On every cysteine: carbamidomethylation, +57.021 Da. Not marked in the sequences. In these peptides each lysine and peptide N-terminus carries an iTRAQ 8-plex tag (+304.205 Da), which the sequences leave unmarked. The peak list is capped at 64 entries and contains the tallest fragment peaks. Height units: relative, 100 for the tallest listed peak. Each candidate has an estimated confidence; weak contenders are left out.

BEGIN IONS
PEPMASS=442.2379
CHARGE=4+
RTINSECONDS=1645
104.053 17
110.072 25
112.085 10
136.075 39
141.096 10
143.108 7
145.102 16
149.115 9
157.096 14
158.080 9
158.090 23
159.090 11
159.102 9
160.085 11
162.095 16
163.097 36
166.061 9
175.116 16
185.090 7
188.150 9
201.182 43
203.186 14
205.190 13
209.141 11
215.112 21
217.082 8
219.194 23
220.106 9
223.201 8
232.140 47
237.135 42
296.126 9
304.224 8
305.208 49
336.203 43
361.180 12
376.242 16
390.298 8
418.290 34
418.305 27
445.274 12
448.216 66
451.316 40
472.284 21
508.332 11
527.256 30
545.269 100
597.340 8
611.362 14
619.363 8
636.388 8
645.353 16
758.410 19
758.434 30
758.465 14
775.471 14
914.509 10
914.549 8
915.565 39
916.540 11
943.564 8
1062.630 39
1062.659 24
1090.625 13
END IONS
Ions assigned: imm M at 104.053, imm R-17 at 112.085, y1-17 at 158.090, y1 at 175.116, y2-17 at 215.112, y2 at 232.140, y3 at 361.180, a1 at 390.298, b1 at 418.290, y4 at 448.216, b6(2+) at 472.284, y5-18 at 527.256, y5 at 545.269, b3 at 619.363, b4-17 at 758.434, b4 at 775.471, a6 at 915.565, b6 at 943.564, a7 at 1062.630, b7 at 1090.625
Likeliest peptide: LSNRPAFMPSEGR (confident, 99%)
Elemental formula: C69[13C]7H124N23[15N]O22S
Mass error: -1.3 ppm
Share of listed intensity explained: 43%
Residues whose order the peaks leave open: S2-N3, P5-A6

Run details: Source organism: Felis catus. Peptides were produced with trypsin as the protease. The data come from TripleTOF 5600.